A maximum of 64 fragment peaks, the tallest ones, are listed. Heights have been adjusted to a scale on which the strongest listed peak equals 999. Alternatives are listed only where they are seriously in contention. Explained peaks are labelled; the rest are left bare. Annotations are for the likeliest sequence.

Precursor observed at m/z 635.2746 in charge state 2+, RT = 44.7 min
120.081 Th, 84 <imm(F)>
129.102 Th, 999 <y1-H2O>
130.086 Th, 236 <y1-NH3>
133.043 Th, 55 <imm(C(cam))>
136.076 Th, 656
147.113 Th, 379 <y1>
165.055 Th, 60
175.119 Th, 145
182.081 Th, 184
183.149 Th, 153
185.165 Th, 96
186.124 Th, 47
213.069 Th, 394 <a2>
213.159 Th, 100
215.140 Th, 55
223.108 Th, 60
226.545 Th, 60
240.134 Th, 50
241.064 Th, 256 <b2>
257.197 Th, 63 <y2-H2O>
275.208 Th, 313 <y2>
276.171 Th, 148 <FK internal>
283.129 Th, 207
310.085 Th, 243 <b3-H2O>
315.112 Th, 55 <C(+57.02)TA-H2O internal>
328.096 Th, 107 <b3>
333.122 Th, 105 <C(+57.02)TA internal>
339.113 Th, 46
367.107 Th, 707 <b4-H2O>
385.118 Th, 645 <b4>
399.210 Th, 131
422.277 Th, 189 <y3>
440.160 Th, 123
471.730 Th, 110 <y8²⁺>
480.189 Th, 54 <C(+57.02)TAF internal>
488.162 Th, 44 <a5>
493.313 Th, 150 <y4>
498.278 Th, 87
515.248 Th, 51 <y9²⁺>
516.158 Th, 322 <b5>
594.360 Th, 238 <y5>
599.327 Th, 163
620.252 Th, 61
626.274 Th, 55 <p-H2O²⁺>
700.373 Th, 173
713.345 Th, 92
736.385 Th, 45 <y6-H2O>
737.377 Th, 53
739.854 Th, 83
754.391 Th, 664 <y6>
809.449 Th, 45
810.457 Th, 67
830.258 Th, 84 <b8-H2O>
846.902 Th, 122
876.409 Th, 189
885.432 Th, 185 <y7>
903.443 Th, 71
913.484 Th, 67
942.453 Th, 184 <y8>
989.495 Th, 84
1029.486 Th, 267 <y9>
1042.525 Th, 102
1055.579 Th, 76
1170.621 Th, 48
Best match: C(+39.99)PSGMC(+57.02)TAFKK - 75% or other - 25%
Observed mass: 1268.535 Da

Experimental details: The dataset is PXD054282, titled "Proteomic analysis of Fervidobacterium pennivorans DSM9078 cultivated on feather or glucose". The sample analysed here came from Fervidobacterium pennivorans DSM 9078. Experimental condition: strain: DSM 9078; genome: CP003260. Cleaved with trypsin. The experiment used Orbitrap Exploris 480 as its mass spectrometer.